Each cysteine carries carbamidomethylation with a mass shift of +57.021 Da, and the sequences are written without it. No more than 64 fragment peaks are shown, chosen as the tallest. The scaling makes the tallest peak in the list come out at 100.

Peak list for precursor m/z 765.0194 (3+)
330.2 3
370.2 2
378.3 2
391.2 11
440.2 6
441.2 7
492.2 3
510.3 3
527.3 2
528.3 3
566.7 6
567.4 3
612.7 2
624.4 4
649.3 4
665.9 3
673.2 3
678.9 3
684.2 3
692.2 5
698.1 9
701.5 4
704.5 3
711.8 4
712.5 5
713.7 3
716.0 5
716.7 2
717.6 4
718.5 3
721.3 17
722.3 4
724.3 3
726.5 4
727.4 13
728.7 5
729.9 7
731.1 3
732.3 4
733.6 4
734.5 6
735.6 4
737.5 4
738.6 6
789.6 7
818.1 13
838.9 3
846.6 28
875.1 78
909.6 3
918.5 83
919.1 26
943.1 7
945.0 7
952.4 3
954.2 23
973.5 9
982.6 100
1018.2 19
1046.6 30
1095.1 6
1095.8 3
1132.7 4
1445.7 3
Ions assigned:
y3	391.2
y6	721.3
y15++	789.6
y16++	818.1
y17++	846.6
y18++	875.1
y19++	918.5
y20++	954.2
y21++	982.6
y22++	1018.2
y23++	1046.6
y24+++	727.4
b18++	737.5
y21-H2O++	973.5
y23+++ or b10-H2O	698.1
y6 iso1	722.3
Best hit: NSGAGASGGGGSGEN[Deamidated]GRVVSQDFPK
Estimated confidence: 0.95
Modifications: deamidation on N15 | Intensity explained: 68% | Backbone bonds with an ion: 13 of 24 | Protein's organism: Rattus norvegicus | Neutral mass: 2292.036 Da | Stretches of unproven order: G11-V18, S20-D22, F23-K25

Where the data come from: Organism: Rattus norvegicus. Experimental condition: material: brain membranes; extract: affinity purified protein complexes, in-gel tryptic digest. Proteins were cut into peptides with trypsin. Acquisition instrument: LTQ Orbitrap Elite. Fragment tolerance: 0.5 m/z.